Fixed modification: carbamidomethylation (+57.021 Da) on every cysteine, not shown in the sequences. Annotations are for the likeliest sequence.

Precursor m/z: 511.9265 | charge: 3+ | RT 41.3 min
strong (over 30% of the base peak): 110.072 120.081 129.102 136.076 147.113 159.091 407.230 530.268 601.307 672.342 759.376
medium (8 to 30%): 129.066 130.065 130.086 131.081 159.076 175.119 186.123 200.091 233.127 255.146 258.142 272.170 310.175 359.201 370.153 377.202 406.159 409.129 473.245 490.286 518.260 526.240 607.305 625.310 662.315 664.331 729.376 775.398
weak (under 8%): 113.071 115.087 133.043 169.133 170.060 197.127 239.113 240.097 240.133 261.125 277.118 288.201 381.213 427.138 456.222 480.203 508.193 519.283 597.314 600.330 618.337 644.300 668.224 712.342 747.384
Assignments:
m/z 120.081: immonium F
m/z 175.119: y1
m/z 186.123: b2
m/z 255.146: y2-NH3
m/z 272.170: y2
m/z 359.201: y3
m/z 406.159: internal FEE
m/z 456.222: y4-NH3
m/z 473.245: y4
m/z 530.268: y5
m/z 601.307: y6
m/z 644.300: b6-H2O
m/z 662.315: b6
m/z 672.342: y7
m/z 759.376: y8
m/z 775.398: b7
Peptide matches:
* GKFEEALSAAGNSPR, secure
Mods: none
Molecular formula: C65H104N20O23
Calculated mass: 1532.7583 Da
Mass error: -0.4 ppm
Matched intensity: 38%
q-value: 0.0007
From protein: Methyltransferase domain-containing protein (DPMN_097580, A0A9D4LBD6)
Probably mixed in: MTHVGVYEQITEK, 3+, precursor 512.26. Ions: y1 147.113, b3 370.153, y3 377.202, y4 490.286, b5 526.240, b6 625.310, y6 747.384

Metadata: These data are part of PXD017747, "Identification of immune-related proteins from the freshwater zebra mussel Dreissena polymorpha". The origin of the sample is Dreissena polymorpha. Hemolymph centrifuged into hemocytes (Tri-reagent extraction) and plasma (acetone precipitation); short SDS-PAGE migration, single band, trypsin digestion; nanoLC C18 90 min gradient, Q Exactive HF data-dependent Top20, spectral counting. The proteins were cleaved with trypsin. Measured on Q Exactive HF.